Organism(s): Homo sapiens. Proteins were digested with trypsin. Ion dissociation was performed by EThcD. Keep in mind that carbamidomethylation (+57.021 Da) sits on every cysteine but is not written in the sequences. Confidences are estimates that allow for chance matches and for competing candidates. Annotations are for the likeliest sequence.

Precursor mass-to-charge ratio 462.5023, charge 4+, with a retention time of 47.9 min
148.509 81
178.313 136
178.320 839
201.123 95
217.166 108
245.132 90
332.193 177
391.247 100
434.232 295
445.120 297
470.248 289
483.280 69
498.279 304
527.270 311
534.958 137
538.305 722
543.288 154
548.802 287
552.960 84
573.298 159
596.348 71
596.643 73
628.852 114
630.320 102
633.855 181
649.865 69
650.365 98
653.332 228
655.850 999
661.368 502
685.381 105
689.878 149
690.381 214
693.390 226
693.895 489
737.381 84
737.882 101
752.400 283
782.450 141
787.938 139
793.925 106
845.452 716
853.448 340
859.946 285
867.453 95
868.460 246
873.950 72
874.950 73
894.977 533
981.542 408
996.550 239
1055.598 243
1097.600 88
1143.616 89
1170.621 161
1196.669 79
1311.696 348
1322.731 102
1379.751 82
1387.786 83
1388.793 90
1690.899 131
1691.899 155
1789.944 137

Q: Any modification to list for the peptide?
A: No, there is none to report.

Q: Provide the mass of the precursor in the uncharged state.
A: 1845.980 Da. Working: subtract the proton mass 1.00728 from the m/z, then multiply by 4.

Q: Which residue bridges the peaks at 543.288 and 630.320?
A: The residue mass of serine (S) is 87.032, which matches the gap of 87.032.

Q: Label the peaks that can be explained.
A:
- 543.288: y5
- 630.320: y6
- 534.958: y14^3
- 470.248: z4
- 527.270: z5
- 867.453: z8
- 434.232: z8^2
- 498.279: z9^2
- 655.850: z12^2
- 737.381: z13^2
- 793.925: z14^2
- 573.298: z15^3
- 245.132: b2
- 538.305: c4
- 853.448: c7
- 981.542: c8
- 661.368: c11^2
- 689.878: c12^2
- 787.938: c14^2
- 845.452: c15^2
- 868.460: z8+1
- 1311.696: z12+1
- 690.381: c12^2 M+1
- 737.882: z13^2 M+1

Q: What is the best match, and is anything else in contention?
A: LMIYEVSKRPSGVPDR (0.99)

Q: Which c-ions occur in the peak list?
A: c4, c7, c8, c11, c12, c14 and c15.

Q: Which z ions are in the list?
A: z4, z5, z8, z9, z12, z13, z14 and z15.

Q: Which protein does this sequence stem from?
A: Immunoglobulin lambda variable 2-8 (IGLV2-8, P01709), residues 67 to 82.